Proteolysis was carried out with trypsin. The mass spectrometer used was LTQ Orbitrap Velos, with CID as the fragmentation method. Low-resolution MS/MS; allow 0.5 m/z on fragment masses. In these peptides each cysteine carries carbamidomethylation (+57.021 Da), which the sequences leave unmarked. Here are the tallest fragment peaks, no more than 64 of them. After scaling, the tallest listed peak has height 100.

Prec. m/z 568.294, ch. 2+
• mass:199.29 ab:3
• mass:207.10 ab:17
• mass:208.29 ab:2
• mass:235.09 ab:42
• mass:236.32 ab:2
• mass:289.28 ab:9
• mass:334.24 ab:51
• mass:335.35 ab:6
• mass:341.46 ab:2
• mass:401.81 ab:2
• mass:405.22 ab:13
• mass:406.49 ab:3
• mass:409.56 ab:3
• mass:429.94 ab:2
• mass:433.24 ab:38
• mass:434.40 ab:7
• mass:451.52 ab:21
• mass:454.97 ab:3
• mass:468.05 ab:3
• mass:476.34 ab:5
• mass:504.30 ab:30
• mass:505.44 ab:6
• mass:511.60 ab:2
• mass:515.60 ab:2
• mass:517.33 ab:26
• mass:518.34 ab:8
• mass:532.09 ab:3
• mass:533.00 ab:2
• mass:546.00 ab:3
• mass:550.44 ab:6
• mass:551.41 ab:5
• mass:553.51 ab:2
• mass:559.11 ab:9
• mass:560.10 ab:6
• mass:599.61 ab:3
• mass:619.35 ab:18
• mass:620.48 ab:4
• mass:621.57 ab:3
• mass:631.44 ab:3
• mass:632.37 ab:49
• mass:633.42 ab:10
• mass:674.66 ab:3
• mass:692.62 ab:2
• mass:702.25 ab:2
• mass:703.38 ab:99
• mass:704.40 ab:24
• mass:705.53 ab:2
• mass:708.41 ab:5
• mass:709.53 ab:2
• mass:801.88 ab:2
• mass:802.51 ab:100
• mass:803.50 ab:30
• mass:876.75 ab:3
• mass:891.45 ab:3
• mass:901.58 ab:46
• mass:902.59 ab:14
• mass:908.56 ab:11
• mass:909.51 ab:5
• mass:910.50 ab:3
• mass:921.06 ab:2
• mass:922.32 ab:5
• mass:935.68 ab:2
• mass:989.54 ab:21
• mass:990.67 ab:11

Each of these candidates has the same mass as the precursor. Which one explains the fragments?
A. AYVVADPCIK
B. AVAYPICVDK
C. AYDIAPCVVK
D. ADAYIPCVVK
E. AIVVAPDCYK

(A)
Matched b and y fragment ions: 15 for A, 3 for B, 7 for C, 4 for D and 5 for E.

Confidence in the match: very high
Peak annotations:
| m/z | ion |
|---|---|
| 517.33 | y4 |
| 632.37 | y5 |
| 703.38 | y6 |
| 802.51 | y7 |
| 901.58 | y8 |
| 451.52 | y8^2 |
| 235.09 | b2 |
| 334.24 | b3 |
| 433.24 | b4 |
| 504.30 | b5 |
| 619.35 | b6 |
| 989.54 | b9 |
| 207.10 | a2 |
| 405.22 | a4 |
| 476.34 | a5 |
| 559.11 | precursor-18^2 |
| 434.40 | b4 iso1 |
| 505.44 | b5 iso1 |
| 518.34 | y4 iso1 |
| 620.48 | b6 iso1 |
| 633.42 | y5 iso1 |
| 704.40 | y6 iso1 |
| 803.50 | y7 iso1 |
| 902.59 | y8 iso1 |
| 990.67 | b9 iso1 |